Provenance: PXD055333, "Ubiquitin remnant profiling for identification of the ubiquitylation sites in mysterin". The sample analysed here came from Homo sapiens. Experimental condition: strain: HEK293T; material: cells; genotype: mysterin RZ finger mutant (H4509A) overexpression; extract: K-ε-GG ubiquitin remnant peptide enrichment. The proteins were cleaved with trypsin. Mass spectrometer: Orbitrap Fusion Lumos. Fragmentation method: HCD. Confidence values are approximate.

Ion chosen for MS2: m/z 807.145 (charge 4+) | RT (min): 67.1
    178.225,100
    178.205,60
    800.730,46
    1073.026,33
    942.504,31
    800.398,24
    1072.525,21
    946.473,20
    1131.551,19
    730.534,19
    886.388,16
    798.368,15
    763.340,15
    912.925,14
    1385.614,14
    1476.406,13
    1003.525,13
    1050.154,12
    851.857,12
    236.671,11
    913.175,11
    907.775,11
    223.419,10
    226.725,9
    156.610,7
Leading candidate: ETEQINGNPVPDENGHIPGWVPVEK(gg)NNK
ID confidence: 45%
Next best: ETEQINGNPVPDENGHIPGWVPVEKNNK(gg), 10%
The peaks do not settle the modification site.
Ion assignments (first sequence): 886.39 b8+; 942.50 y7+; 1072.53 y18++; 1073.03 y18++ M+1